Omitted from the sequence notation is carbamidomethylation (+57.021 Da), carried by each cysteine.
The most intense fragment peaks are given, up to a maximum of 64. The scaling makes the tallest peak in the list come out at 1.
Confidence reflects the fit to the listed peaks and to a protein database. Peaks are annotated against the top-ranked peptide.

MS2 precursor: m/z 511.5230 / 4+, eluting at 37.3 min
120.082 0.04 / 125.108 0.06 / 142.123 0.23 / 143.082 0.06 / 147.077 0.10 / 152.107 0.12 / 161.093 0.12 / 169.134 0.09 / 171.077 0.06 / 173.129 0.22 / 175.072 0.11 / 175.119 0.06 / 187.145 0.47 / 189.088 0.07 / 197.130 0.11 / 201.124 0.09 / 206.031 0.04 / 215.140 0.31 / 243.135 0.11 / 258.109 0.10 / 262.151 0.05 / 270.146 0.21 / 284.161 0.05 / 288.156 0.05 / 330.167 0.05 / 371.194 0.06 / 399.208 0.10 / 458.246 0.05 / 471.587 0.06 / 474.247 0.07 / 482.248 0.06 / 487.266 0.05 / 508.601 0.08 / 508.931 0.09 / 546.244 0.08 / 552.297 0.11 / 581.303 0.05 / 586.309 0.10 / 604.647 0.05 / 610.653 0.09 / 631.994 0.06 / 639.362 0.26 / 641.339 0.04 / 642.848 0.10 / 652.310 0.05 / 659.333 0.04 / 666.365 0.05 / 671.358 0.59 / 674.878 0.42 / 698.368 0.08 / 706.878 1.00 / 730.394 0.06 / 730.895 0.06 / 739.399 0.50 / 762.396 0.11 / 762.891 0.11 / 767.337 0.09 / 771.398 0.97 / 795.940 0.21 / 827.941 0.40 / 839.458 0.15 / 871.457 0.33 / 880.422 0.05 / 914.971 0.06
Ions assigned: y12++ = 706.88; y13++ = 771.40; y11++ = 671.36; y13-CH4SO++ = 739.40; a2 = 187.15; y12-CH4SO++ = 674.88; y14++ = 827.94; y15++ = 871.46; b2 = 215.14; y11-CH4SO++ = 639.36; int(SL-CO) = 173.13; int(SSL-H2O) = 270.15; y14-CH4SO++ = 795.94; y15-CH4SO++ = 839.46; int(TS-CO) = 161.09; y13-NH3++ = 762.89; b2-H2O = 197.13; y13-H2O++ = 762.40; int(LE) = 243.14; y14+++ = 552.30; int(SS) = 175.07; y3 = 399.21; y10++ = 642.85; int(SS-CO) = 147.08; y9++ = 586.31; int(EAG) = 258.11; int(SL) = 201.12; y4 = 546.24; y12-NH3++ = 698.37; int(TS) = 189.09; y1 = 175.12; y4-CH4SO = 482.25; y12+++ = 471.59; int(TS-H2O) = 171.08; b4-H2O = 371.19; y16++ = 914.97; y15+++ = 581.30; y2 = 262.15; y5++ = 330.17; int(SSL) = 288.16; b3-H2O = 284.16; y5 = 659.33
Candidates:
1. LTSSLEAGLQRDLLM(+15.99)HSR	confident, 99%
Formula: C85H147N27O29S
Precursor error: +2.5 ppm
Protein match: Vacuolar protein sorting-associated protein 11 homolog (VPS11, Q9H270)
Location: 921-938
Order not fixed by the main ion series: L1-T2, Q10-L13

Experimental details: The sample material stems from Homo sapiens. Proteins were subjected to digestion with trypsin. The experiment used HCD for fragmentation.